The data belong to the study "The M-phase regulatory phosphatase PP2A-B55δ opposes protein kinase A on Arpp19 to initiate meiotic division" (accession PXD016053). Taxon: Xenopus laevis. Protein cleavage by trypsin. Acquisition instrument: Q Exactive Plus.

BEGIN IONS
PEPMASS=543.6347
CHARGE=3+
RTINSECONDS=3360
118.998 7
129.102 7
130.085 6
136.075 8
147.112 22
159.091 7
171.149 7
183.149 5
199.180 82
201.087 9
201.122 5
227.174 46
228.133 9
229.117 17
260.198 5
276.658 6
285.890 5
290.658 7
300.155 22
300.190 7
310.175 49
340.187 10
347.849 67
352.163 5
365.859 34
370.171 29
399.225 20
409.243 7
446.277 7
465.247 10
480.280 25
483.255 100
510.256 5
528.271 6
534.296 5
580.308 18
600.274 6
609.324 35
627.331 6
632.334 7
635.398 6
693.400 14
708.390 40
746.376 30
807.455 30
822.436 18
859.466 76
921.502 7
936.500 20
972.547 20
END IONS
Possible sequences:
* LPGSQPLEVVEAVYK: 98%
Modifications: none
Chemical formula: C75H121N17O23
Theoretical neutral mass: 1627.8821 Da
Error: +0.1 ppm
Intensity explained: 52%
Bond coverage: 10 of 14
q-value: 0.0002
Residues whose order the peaks leave open: L1-Q5
Peak labels:
129.102	y1-H2O
130.085	y1-NH3
136.075	imm Y
147.112	y1
183.149	a2
201.087	internal-EA
201.122	internal-EV-CO
229.117	internal-EV
300.155	internal-VEA
310.175	y2
340.187	internal-PLE
370.171	internal-PGSQ
399.225	internal-VVEA
409.243	y3
465.247	b5-H2O
480.280	y4
483.255	b5
580.308	b6
609.324	y5
708.390	y6
807.455	y7
822.436	b8
921.502	b9
936.500	y8